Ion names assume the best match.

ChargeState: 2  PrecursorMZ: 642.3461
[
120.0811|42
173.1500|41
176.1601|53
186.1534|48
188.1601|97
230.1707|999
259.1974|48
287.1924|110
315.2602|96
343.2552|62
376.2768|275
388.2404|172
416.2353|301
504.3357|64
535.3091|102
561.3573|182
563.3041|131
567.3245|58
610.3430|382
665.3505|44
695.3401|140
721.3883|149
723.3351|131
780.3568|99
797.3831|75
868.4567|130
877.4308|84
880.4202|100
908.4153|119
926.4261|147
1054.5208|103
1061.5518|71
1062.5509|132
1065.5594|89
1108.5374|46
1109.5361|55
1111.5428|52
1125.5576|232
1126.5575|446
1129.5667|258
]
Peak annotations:
y1 376.2768
y2 504.3357
y3 561.3573
y4 721.3883
y5 868.4567
b1 287.1924
b2 416.2353
b3 563.3041
b4 723.3351
b5 780.3568
b6 908.4153
a1 259.1974
a2 388.2404
a3 535.3091
a4 695.3401
a6 880.4202
imm F 120.0811
intact tag 230.1707
Assignment: (tmt)-GEFC(cam)GQK(tmt)
Match confidence: 99%
Modifications: a TMT 6/10/11-plex tag on the N-terminus, carbamidomethylation on C4 and a TMT 6/10/11-plex tag on K7
Monoisotopic mass: 1282.6746 Da
Error: +2.4 ppm
Bonds covered: 6 of 6
Protein: Choline transporter-like protein 2 (Slc44a2, Q8BY89)
Protein positions: 71-77
Organism: Mus musculus
Residues whose order the peaks leave open: none

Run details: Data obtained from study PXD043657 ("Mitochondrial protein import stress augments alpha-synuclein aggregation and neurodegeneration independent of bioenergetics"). The sample comes from Mus musculus. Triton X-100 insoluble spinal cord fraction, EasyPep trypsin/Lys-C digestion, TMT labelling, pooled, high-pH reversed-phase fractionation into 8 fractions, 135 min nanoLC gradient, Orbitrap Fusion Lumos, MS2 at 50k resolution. Recorded for this sample: material: spinal cord, Triton X-100 insoluble fraction; extract: 0.5% Triton X-100 insoluble fraction. Protease used: trypsin. Run on Orbitrap Fusion Lumos.